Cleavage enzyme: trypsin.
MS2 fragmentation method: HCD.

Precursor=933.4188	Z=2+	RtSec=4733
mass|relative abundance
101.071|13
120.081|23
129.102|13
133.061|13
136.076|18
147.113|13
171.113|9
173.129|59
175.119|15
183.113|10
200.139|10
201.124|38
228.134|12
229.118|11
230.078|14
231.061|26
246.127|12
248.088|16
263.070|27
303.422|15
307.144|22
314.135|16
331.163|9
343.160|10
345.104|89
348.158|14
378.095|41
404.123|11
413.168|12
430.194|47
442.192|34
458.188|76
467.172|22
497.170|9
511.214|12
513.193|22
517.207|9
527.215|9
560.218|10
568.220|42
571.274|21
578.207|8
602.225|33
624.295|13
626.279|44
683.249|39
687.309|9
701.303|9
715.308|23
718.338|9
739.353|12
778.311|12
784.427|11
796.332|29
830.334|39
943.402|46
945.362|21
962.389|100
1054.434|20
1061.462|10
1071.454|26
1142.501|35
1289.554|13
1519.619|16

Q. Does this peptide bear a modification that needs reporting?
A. Yes, it carries carbamidomethylation on C13.

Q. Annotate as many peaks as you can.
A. 962.389 y8; 345.104 b3; 458.188 b4; 430.194 a4; 442.192 internal-PTDQ; 602.225 internal-PTDQC[Carbamidomethyl]; 231.061 b2; 715.308 internal-PTDQC[Carbamidomethyl]I; 120.081 Imm-F; 571.274 b5; 945.362 y8-NH3; 248.088 y2; 314.135 internal-PTD; 230.078 y2-H2O; 101.071 Imm-Q; 133.061 y1; 404.123 internal-DQC[Carbamidomethyl]; 343.160 y3-H2O; 1061.462 y9; 517.207 internal-DQC[Carbamidomethyl]I; 718.338 b6

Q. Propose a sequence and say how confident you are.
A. {"DDNIIFSVPTDQC[Carbamidomethyl]IDN": "99%"}
Probable second peptide in the scan: TVM[Oxidation]DDFAQFLDTC[Carbamidomethyl]C[Carbamidomethyl]K/2 at m/z 933.89, with 147.113 y1; 201.124 b2; 307.144 y2; 348.158 b3; 467.172 y3; 568.220 y4; 683.249 y5; 796.332 y6; 943.402 y7; 1071.454 y8; 1142.501 y9; 1519.619 y12